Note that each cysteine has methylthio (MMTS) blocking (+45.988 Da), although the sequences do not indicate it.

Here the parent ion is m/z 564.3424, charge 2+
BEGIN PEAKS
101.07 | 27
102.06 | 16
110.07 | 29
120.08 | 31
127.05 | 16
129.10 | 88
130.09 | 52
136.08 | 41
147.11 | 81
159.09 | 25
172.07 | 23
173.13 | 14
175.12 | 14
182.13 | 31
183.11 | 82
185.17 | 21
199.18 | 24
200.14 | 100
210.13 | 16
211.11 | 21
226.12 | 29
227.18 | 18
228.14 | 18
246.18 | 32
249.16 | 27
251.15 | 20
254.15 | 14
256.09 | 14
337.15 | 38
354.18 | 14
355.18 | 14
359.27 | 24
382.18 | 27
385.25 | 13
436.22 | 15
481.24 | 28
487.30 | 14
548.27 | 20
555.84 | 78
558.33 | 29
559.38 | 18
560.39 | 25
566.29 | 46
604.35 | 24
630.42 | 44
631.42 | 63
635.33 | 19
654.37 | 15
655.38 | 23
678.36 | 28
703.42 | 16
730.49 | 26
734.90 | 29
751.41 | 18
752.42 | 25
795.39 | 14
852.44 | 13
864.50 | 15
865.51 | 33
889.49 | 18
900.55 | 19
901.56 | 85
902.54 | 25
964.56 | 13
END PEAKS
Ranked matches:
1. QVGNVATVLVK [99%]
Error: -0.7 ppm
Intensity explained: 34%
Protein: Translation initiation factor IF-2, mitochondrial (IFM1, P25038)
Organism: Saccharomyces cerevisiae
Residues the ladder does not order: Q1-V2, G3-V5, T7-V8
Explained peaks: a1 = 101.07, y1-H2O = 129.10, y1-NH3 = 130.09, y1 = 147.11, a2 = 200.14, b2-H2O = 210.13, b2-NH3 = 211.11, b2 = 228.14, y2 = 246.18, y3 = 359.27, b4-NH3 = 382.18, internal ATVL = 385.25, b5-NH3 = 481.24, y5 = 559.38, y6 = 630.42, b8-H2O = 751.41, b9-H2O = 864.50, y9 = 900.55

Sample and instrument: Organism(s): Saccharomyces cerevisiae. Conditions of this sample: material: mitochondria; method: Orbitrap Exploris 480, DDA positive mode. Digestion of the proteins employed trypsin.